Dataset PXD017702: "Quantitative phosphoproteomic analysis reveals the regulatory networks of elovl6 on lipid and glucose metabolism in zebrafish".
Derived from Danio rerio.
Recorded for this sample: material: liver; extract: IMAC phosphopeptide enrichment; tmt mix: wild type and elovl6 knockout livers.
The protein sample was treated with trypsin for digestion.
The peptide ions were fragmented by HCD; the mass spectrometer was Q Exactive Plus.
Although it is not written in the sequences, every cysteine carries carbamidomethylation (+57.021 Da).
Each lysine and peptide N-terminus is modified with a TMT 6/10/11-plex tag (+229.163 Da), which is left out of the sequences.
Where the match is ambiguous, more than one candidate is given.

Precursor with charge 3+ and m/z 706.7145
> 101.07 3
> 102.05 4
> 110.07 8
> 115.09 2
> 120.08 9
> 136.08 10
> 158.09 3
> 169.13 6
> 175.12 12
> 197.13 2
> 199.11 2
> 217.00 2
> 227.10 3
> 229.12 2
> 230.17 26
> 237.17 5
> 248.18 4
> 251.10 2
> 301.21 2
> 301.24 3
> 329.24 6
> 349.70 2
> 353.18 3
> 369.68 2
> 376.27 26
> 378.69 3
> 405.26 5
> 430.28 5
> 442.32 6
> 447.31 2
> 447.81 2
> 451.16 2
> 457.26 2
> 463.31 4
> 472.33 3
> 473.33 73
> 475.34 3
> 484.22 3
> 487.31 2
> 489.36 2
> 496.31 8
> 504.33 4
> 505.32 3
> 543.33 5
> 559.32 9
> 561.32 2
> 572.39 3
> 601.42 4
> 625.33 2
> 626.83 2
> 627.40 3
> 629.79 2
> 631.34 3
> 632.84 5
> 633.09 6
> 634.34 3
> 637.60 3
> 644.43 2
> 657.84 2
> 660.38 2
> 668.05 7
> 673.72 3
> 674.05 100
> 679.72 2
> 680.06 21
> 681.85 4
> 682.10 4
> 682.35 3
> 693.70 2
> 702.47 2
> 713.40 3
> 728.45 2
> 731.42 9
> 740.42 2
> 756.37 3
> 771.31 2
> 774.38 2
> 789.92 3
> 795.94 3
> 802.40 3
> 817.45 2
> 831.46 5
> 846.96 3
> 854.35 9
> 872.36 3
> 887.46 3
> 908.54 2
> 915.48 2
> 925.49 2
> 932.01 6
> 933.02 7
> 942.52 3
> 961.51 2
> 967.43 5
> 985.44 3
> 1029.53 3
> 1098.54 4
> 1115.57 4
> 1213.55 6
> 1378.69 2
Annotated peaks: [(175.12, "y(1)+"), (430.28, "y(4)+"), (559.32, "y(5)+"), (802.40, "y(7)+"), (915.48, "y(8)+"), (1029.53, "y(9)+"), (329.24, "b(1)+"), (442.32, "b(2)+"), (405.26, "b(5)++"), (158.09, "y(1)-NH3+"), (789.92, "y(14)-H3PO4++"), (496.31, "b(7)-H3PO4++"), (731.42, "b(11)-H3PO4++"), (795.94, "b(12)-H3PO4++"), (831.46, "b(13)-H3PO4++"), (301.24, "a(1)+"), (674.05, "parent-H3PO4+++"), (101.07, "imm(Q)"), (102.05, "imm(E)"), (230.17, "whole tag")]
Proposed peptides:
* VLPNRLS(+79.97)NLQDEALAR - 99%
Mods: phosphorylation on S7
Monoisotopic mass: 2117.1197 Da
Precursor mass error: +0.9 ppm
Backbone bonds with an ion: 9 of 15
Protein match: Kinase D-interacting substrate of 220 kDa (kidins220a, A0A8M3AUG3)
Position in protein: 1601-1616
Taxon: Danio rerio
Order taken from the database: P3-R5, L6-S7, Q10-D11, A13-A15